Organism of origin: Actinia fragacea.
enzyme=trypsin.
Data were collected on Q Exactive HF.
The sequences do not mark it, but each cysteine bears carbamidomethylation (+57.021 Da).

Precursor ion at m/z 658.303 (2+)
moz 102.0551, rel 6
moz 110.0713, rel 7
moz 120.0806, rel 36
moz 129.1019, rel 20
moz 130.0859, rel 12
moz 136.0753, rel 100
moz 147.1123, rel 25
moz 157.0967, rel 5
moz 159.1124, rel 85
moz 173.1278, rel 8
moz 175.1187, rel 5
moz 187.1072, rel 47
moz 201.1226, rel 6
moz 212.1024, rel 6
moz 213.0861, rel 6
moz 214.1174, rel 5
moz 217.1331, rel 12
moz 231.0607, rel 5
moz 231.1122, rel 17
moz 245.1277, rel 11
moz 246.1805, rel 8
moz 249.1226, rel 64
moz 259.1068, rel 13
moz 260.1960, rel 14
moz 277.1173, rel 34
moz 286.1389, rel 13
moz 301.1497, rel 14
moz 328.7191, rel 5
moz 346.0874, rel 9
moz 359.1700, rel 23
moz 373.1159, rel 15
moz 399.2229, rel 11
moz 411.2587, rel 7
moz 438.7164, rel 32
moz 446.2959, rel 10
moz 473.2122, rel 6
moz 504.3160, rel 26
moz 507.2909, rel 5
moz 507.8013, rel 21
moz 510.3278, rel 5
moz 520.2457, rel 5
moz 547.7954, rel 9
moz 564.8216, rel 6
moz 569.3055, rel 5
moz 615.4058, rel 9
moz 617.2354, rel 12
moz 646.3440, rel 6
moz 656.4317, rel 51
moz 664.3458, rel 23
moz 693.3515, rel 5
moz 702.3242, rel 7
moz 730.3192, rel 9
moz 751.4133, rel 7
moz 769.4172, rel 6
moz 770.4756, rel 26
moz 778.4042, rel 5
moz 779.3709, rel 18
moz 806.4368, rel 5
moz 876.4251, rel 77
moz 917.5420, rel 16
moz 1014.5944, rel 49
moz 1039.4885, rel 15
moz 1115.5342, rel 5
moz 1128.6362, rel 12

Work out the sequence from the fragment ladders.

The precursor sits at m/z 658.303 with charge 2+, so the neutral mass is 1314.591 Da.

For the y series, read from the C-terminus and start from water plus a proton (19.018):
y1 147.1123: +128.0945 = K
y2 260.1960: +113.0837 = L/I
y4 504.3160: +244.1200 = a gap (could be F + P, or L/I + M, in either order)
y5 664.3458: +160.0298 = C(+57.02)
y6 779.3709: +115.0251 = D
y7 876.4251: +97.0542 = P
y8 1039.4885: +163.0634 = Y
Final y -> MH+: 276.11 = a gap (could be E + F, in either order)

That gives <gap 276.11>YPDC<gap 244.1200>LK; these steps do not settle the rest. Mass does not tell L from I, so L stands for either.

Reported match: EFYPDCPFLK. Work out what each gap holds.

Gap 276.11 -> EF (276.111)
Gap 244.1200 -> PF (244.121)
Calculated mass 1314.595 Da; observed 1314.591 Da.

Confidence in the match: confident
Peak identities:
mz,ion
102.0551,a1
120.0806,imm. F
129.1019,y1-H2O
130.0859,y1-NH3
136.0753,imm. Y
147.1123,y1
213.0861,int. PD
217.1331,int. PF-CO
245.1277,int. PF
249.1226,a2
259.1068,b2-H2O
260.1960,y2
277.1173,b2
373.1159,int. PDC
438.7164,y7++
504.3160,y4
520.2457,y8++
617.2354,int. PDCPF
664.3458,y5
730.3192,int. PDCPFL
779.3709,y6
876.4251,y7
1039.4885,y8
Likely interfering peptide: SVNPFNPITVVK, 2+, precursor 657.87. Ions: b2 187.1072, y2 246.1805, b3 301.1497, y4 446.2959, y6 656.4317, y7 770.4756, y8 917.5420, y9 1014.5944, y10 1128.6362